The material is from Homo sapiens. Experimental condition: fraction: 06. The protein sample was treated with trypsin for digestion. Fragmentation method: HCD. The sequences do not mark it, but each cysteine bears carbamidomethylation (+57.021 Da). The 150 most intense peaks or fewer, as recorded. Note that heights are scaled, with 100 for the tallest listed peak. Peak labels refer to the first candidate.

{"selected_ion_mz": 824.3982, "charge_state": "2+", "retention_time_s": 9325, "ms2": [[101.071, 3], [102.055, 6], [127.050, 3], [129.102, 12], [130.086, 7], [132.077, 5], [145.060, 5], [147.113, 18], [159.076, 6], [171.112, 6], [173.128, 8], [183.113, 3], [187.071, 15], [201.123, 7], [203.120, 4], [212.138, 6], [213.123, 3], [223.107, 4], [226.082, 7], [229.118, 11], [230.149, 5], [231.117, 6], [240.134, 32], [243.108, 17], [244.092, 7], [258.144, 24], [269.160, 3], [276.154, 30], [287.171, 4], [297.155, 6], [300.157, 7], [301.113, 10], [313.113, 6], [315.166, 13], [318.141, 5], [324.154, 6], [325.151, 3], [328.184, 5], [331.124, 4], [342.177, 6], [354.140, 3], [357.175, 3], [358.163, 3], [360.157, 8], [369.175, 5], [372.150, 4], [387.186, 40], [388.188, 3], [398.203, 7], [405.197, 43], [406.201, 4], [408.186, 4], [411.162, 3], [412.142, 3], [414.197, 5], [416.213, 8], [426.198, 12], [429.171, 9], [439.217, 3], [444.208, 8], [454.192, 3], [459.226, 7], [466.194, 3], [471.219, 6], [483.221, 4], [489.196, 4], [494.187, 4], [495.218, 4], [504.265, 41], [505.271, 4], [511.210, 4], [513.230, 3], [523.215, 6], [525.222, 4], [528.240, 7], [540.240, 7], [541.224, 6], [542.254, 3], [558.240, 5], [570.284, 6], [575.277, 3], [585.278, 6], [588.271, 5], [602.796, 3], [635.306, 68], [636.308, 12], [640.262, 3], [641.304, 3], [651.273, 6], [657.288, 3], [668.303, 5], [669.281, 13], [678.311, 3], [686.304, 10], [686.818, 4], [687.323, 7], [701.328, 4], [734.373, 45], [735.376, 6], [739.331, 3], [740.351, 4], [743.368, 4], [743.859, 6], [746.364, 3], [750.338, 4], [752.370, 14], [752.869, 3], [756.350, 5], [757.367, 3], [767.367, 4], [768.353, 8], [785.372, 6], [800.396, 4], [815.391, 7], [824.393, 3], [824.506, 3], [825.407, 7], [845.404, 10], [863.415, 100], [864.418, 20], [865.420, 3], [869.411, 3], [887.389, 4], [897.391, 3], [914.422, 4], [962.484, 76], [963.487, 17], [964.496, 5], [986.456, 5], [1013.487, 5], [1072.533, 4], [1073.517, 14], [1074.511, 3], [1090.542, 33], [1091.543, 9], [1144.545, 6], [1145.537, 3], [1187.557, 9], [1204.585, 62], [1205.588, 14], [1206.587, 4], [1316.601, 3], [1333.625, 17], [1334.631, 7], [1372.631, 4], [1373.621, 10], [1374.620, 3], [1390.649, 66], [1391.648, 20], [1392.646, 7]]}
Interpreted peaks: {"147.113": "y1", "276.154": "y2", "405.197": "y3", "504.265": "y4", "635.306": "y5", "734.373": "y6", "863.415": "y7", "962.484": "y8", "1090.542": "y9", "1204.585": "y10", "602.796": "y10 2+", "1333.625": "y11", "1390.649": "y12", "752.370": "y13 2+", "145.060": "b2", "258.144": "b3", "315.166": "b4", "444.208": "b5", "686.304": "b7", "785.372": "b8", "914.422": "b9", "1013.487": "b10", "1372.631": "b13", "129.102": "y1-H2O", "130.086": "y1-NH3", "387.186": "y3-H2O", "845.404": "y7-H2O", "1072.533": "y9-H2O", "1073.517": "y9-NH3", "1187.557": "y10-NH3", "1316.601": "y11-NH3", "1373.621": "y12-NH3", "686.818": "y12-H2O 2+", "743.368": "y13-H2O 2+", "743.859": "y13-NH3 2+", "127.050": "b2-H2O", "240.134": "b3-H2O", "297.155": "b4-H2O", "426.198": "b5-H2O", "540.240": "b6-H2O", "541.224": "b6-NH3", "668.303": "b7-H2O", "669.281": "b7-NH3", "767.367": "b8-H2O", "768.353": "b8-NH3", "897.391": "b9-NH3", "230.149": "a3", "287.171": "a4", "416.213": "a5", "815.391": "precursor-H2O 2+", "824.393": "precursor 2+", "159.076": "internal GE-CO", "171.112": "internal IG", "173.128": "internal SI-CO", "183.113": "internal SI-H2O", "187.071": "internal GE", "201.123": "internal SI", "203.120": "internal VM-CO", "226.082": "internal EN-H2O", "229.118": "internal VE", "231.117": "internal VM", "243.108": "internal NQ", "244.092": "internal EN", "300.157": "internal IGE", "301.113": "internal GEN", "328.184": "internal VEV", "342.177": "internal NQV", "354.140": "internal ENQ-H2O", "357.175": "internal QVE", "358.163": "internal VEE", "360.157": "internal EVM", "372.150": "internal ENQ", "414.197": "internal IGEN", "429.171": "internal GENQ", "459.226": "internal VEVM", "471.219": "internal ENQV", "101.071": "imm Q", "102.055": "imm E", "388.188": "y3-H2O isotope", "406.201": "y3 isotope", "505.271": "y4 isotope", "636.308": "y5 isotope", "687.323": "y12-H2O 2+ isotope", "735.376": "y6 isotope", "752.869": "y13 2+ isotope", "864.418": "y7 isotope", "865.420": "y7 2nd isotope", "963.487": "y8 isotope", "964.496": "y8 2nd isotope", "1074.511": "y9-NH3 isotope", "1091.543": "y9 isotope", "1205.588": "y10 isotope", "1206.587": "y10 2nd isotope", "1334.631": "y11 isotope", "1374.620": "y12-NH3 isotope", "1391.648": "y12 isotope", "1392.646": "y12 2nd isotope"}
Best match: GSIGENQVEVMVEEK
Posterior probability: 0.99
Close rivals: none close
Mass error: -0.2 ppm
Share of listed intensity explained: 85%
From protein: Caldesmon (CALD1, Q05682)
Species: Homo sapiens